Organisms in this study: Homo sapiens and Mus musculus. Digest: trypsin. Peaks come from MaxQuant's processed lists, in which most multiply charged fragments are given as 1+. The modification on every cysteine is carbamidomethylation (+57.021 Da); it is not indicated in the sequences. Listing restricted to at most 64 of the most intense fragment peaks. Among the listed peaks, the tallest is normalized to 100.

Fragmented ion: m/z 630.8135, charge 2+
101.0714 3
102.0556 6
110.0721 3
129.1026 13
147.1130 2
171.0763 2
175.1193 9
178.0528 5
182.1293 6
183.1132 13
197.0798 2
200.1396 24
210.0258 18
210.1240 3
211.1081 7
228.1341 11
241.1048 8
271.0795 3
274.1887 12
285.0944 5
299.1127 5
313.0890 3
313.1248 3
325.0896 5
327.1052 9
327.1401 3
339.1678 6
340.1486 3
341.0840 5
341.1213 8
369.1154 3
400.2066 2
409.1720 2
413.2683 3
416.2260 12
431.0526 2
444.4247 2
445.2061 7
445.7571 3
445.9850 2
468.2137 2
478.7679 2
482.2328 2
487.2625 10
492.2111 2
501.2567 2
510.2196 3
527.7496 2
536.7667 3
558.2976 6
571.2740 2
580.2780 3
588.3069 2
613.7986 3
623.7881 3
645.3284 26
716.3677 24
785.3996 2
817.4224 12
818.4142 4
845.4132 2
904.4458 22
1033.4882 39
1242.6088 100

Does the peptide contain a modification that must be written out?
No, none.

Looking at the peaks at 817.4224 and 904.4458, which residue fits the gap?
Observed difference: 87.0234. Matching residue: serine (S). Residue mass: 87.0320.

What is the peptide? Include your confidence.
1) QVESTASAAGPSR, probability 0.99

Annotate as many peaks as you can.
175.1193 (y1); 416.2260 (y4); 487.2625 (y5); 558.2976 (y6); 645.3284 (y7); 716.3677 (y8); 817.4224 (y9); 904.4458 (y10); 1033.4882 (y11); 228.1341 (b2); 845.4132 (b9); 400.2066 (y9-H2O 2+); 210.1240 (b2-H2O); 211.1081 (b2-NH3); 339.1678 (b3-H2O); 340.1486 (b3-NH3); 101.0714 (a1); 200.1396 (a2); 102.0556 (imm. E)

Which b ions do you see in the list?
b2 and b9.

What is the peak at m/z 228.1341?
The signal at m/z 228.1341 corresponds to b2, namely the first 2 residues (QV), charge 1+.

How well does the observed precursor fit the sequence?
The mass error is +1.5 ppm, as the calculated m/z is 630.8126.